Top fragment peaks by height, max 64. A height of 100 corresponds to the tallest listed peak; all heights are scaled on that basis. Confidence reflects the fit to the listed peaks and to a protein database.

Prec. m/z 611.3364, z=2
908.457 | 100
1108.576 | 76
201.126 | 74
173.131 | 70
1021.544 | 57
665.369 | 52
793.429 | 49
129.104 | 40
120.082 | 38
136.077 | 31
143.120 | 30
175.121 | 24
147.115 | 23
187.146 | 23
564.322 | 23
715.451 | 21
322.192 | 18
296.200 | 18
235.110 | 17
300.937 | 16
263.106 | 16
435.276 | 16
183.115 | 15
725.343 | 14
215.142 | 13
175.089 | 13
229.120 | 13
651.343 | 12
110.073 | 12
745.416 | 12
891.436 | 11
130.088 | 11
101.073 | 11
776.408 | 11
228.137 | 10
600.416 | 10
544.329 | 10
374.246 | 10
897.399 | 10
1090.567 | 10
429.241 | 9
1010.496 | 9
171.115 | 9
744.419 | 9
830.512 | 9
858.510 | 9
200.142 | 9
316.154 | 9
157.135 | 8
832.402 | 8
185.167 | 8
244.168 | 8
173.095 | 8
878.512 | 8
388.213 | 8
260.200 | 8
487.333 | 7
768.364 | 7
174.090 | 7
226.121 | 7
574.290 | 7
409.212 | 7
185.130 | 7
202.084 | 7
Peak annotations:
| m/z | ion |
|---|---|
| 175.12 | y1 |
| 322.19 | y2 |
| 435.28 | y3 |
| 564.32 | y4 |
| 665.37 | y5 |
| 793.43 | y6 |
| 908.46 | y7 |
| 1021.54 | y8 |
| 1108.58 | y9 |
| 201.13 | b2 |
| 429.24 | b4 |
| 776.41 | y6-NH3 |
| 388.21 | y6-H2O++ |
| 891.44 | y7-NH3 |
| 1090.57 | y9-H2O |
| 183.12 | b2-H2O |
| 296.20 | b3-H2O |
| 173.13 | a2 |
| 229.12 | LD internal |
| 316.15 | SLD internal |
| 101.07 | immonium Q |
| 120.08 | immonium F |
ID: ISLDQTEIFR
Estimated confidence: confident
Chemical formula: C54H88N14O18; Theoretical neutral mass: 1220.6401 Da; Error: +14.8 ppm; Matched intensity: 58%; Bonds covered: 9 of 9; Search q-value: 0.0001; Observed mass: 1220.658 Da; Residues the ladder does not order: none
Likely co-fragmented peptide: NSLSHNLSTYDLLNIK (3+, m/z 611.33): y1 147.12, b2 202.08, y2 260.20, y3 374.25, y4 487.33, y5 600.42, y7 878.51

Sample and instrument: Sample conditions: material: bacterial cells; medium: meat simulation medium; time: exponential growth phase. The protein sample was treated with trypsin for digestion. MS2 spectra: HCD, acquired on Q Exactive HF-X.